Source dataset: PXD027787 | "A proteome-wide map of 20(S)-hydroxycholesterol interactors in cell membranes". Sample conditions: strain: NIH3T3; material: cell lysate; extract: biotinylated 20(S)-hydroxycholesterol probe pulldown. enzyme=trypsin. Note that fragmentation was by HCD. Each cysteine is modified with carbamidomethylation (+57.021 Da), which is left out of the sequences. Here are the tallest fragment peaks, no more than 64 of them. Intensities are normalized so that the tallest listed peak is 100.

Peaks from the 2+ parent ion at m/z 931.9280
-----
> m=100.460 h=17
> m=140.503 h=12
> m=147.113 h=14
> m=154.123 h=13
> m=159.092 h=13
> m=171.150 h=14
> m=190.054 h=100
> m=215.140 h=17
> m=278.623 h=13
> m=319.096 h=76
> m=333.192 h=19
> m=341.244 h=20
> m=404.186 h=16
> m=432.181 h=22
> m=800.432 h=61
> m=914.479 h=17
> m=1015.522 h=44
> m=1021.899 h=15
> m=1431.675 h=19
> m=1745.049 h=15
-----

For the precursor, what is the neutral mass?
In daltons, 1861.841, from (m/z − 1.00728) × 2.

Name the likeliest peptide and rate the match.
#1 [Acetyl]-M[Oxidation]EISDDVTNPEQLWK (99%)

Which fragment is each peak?
- y1, 147.113
- y2, 333.192
- y6, 800.432
- y7, 914.479
- y8, 1015.522
- y12, 1431.675
- b1, 190.054
- b2, 319.096
- b3, 432.181
- a3, 404.186
- immonium W, 159.092

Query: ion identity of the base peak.
Assignment for m/z 190.054: b1, i.e. the first residue (M), charge 1+.

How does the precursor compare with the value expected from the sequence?
Theoretical m/z = 931.9275, thus error = +0.6 ppm.